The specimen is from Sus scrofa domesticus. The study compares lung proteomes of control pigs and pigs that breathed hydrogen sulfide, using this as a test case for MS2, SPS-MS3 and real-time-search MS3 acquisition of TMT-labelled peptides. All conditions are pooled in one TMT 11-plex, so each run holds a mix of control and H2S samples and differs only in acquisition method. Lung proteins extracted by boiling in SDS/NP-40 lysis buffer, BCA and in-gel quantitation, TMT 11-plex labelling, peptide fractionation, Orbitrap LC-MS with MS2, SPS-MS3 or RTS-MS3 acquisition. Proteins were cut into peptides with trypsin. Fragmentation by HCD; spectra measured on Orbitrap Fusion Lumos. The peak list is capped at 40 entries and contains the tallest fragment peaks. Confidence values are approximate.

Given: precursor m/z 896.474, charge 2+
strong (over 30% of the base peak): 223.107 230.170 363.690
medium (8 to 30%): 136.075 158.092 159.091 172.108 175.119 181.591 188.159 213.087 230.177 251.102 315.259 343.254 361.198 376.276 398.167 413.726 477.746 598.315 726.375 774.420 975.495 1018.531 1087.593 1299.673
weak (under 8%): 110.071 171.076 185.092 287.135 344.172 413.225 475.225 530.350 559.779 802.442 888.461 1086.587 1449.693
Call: (+229.16)-ISQTDNSITLEWR (99%)
Share of listed intensity explained: 42%; Backbone bonds with an ion: 6 of 12; Order not shown by the fragments: S2-D5, I8-E11
Ions assigned: 230.170 (intact tag), 175.119 (y1), 361.198 (y2), 343.254 (b1), 315.259 (a1), 774.420 (b5), 1018.531 (y8), 975.495 (b7), 158.092 (y1-NH3), 159.091 (Imm-W), 1449.693 (y12), 888.461 (b6), 344.172 (y2-NH3), 530.350 (a3)